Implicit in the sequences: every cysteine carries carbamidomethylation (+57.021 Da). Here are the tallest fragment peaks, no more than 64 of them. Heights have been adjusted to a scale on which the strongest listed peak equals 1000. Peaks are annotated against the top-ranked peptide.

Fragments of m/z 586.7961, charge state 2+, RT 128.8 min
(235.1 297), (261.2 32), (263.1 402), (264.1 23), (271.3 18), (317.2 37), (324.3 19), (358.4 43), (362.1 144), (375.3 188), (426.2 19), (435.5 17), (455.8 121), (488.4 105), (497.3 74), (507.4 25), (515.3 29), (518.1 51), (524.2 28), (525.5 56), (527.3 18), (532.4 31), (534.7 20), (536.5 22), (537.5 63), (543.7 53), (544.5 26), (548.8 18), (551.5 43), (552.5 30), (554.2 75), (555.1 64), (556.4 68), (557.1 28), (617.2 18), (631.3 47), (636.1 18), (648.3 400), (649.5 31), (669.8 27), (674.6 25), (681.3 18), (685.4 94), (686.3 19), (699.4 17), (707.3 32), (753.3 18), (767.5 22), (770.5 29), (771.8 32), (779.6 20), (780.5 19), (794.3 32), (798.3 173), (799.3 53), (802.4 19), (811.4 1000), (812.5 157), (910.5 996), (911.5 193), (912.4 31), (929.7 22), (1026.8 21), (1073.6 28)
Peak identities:
235.1 a2
261.2 y2
263.1 b2
362.1 b3
375.3 y3
455.8 y7++
488.4 y4
497.3 a4
507.4 b4-H2O
537.5 y8++
631.3 y5-NH3
648.3 y5
649.5 y5 M+1
685.4 b5
686.3 b5 M+1
794.3 y6-NH3
798.3 b6
799.3 b6 M+1
811.4 y6
812.5 y6 M+1
910.5 y7
911.5 y7 M+1
1073.6 y8
Proposed peptide: VYVYCINNK
Probability: 99%
PTMs: only the fixed ones
Matched intensity: 79%
Bond coverage: 7 of 8
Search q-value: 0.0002
Source protein: Beta-defensin 123 (DEFB123, Q8N688)
Species: Homo sapiens
Observed mass: 1171.578 Da

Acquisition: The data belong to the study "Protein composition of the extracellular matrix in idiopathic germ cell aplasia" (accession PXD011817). Species of origin: Homo sapiens. The study asks which changes in the testicular extracellular matrix accompany idiopathic germ cell aplasia in infertile men. Decellularized ECM from testis tissue of 10 men with idiopathic non-obstructive azoospermia, split into positive sperm retrieval versus germ cell aplasia, was profiled by label-free proteomics in technical triplicate. Digestion protease: trypsin. The spectra were recorded on LTQ Orbitrap. Low-resolution MS/MS; allow 0.5 m/z on fragment masses.